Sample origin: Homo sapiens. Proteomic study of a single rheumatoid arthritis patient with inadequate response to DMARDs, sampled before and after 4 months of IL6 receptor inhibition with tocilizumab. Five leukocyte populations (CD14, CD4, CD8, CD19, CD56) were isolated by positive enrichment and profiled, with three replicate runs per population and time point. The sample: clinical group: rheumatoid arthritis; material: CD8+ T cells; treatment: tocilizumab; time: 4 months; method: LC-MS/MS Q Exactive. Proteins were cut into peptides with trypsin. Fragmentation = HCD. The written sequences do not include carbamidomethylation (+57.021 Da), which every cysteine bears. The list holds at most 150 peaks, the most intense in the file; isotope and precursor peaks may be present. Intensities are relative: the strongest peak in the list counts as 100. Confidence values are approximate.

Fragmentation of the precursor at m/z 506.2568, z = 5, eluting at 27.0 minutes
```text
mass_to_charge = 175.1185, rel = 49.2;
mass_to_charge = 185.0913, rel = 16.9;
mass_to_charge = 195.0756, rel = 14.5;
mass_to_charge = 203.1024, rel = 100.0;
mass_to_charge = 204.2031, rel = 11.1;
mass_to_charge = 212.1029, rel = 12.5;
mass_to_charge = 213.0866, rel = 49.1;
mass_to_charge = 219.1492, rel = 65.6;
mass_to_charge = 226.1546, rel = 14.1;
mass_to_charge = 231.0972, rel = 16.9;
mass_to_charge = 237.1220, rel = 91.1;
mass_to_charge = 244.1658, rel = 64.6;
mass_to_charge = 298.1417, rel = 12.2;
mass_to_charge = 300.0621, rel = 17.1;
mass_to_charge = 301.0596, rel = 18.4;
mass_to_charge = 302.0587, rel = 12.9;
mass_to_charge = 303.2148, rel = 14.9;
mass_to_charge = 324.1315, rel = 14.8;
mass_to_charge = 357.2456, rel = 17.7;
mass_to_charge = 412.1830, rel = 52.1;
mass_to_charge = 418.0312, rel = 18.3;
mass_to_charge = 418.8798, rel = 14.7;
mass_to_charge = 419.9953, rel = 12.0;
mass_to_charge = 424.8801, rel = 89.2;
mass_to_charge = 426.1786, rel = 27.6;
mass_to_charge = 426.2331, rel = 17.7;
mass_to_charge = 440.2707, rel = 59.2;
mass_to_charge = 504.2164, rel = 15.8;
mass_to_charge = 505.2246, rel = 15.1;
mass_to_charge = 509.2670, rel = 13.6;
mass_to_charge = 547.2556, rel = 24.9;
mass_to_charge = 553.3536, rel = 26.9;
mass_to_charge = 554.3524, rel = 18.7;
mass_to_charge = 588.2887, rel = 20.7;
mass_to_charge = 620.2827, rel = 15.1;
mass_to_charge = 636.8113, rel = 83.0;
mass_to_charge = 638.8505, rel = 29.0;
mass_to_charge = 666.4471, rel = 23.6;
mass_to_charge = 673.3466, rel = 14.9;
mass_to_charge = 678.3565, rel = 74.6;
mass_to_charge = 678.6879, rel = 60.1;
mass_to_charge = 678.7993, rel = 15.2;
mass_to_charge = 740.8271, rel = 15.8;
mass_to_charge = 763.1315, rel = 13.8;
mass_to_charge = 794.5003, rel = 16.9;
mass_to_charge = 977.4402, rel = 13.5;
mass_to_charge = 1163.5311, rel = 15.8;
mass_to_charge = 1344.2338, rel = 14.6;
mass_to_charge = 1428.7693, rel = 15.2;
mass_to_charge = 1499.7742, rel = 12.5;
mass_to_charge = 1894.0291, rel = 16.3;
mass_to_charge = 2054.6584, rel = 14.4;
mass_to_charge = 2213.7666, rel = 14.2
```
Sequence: TETYPDRGQCHLQFQLIHKR [90%]
PTMs: only the fixed ones | Chemical formula: C110H171N35O32S | Calculated mass: 2526.2550 Da | Intensity explained: 34% | Bonds covered: 8 of 19 | Species: Homo sapiens | Observed mass: 2526.248 Da | Residues whose order the peaks leave open: T1-E2, T3-Y4, P5-F14
Peak annotations:
175.12 y1
203.10 a2
213.09 b2-18
231.10 b2
303.21 y2
440.27 y3
553.35 y4
554.35 y4+i
666.45 y5
678.36 y16(3+)
678.69 y16(3+)+i
794.50 y6